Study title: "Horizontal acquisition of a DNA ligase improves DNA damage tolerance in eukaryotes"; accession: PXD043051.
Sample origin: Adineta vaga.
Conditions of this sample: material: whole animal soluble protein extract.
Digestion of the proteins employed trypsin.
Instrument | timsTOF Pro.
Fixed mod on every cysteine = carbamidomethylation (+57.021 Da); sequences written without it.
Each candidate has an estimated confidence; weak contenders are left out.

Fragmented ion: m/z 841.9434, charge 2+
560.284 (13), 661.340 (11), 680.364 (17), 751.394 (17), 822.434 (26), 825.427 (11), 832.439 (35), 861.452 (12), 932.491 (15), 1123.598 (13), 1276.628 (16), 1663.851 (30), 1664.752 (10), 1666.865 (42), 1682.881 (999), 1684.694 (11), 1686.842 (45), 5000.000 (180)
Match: KAGTMATTVAAGTDFLK (0.90)
Calculated monoisotopic mass: 1681.8709 Da
Error: +0.8 ppm
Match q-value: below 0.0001
Explained peaks:
1682.881 → precursor
822.434 → y8
680.364 → y6
751.394 → y7
1276.628 → b14
932.491 → b10
1123.598 → y11
560.284 → b6
861.452 → b9
661.340 → b7